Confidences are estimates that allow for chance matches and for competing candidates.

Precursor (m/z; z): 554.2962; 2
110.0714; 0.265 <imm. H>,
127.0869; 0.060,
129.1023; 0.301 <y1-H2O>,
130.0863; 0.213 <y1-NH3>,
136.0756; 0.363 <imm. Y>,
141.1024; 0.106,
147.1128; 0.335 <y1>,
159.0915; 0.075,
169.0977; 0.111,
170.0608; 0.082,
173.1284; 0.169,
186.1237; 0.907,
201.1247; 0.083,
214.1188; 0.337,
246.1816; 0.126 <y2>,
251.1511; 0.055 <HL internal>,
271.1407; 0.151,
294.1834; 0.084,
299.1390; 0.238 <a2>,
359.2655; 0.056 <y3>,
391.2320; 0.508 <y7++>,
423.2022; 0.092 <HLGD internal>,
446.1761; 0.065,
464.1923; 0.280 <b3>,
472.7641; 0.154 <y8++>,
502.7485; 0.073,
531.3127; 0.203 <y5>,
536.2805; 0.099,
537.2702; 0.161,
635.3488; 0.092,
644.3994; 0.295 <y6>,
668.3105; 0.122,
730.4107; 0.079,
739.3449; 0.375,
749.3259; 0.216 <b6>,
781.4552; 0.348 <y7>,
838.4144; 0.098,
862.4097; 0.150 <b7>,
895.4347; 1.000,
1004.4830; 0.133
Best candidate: YYHLGDIVK
Conf.: 0.99
Modified residues: none
Formula: C53H78N12O14
Error: +1.6 ppm
Share of listed intensity explained: 48%
From protein: Alpha-N-acetylglucosaminidase (Amuc_1220, B2URG0)
Location: 517-525
Organism: Akkermansia muciniphila
Precursor neutral mass: 1106.578 Da
Further peaks fit a co-eluting peptide: NVGVAMNEFK, charge 2, m/z 554.78; its peaks: b2 214.1188, b3 271.1407, y2 294.1834, y4 537.2702, y5 668.3105, y6 739.3449, y7 838.4144, y8 895.4347

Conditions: The material is from Akkermansia muciniphila ATCC BAA-835. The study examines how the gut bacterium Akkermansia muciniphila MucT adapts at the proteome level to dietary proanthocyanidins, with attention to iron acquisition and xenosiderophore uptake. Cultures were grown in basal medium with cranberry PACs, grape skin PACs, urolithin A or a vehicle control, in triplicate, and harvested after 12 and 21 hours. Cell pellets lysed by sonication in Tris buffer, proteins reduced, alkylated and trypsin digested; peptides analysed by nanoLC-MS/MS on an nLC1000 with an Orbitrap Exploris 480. The sample: strain: MucT (ATCC BAA-835); material: cells; medium: basal medium; treatment: vehicle control; time: 12 h. Proteolytic enzyme: trypsin. The instrument in this experiment was Orbitrap Exploris 480; ions were fragmented by HCD.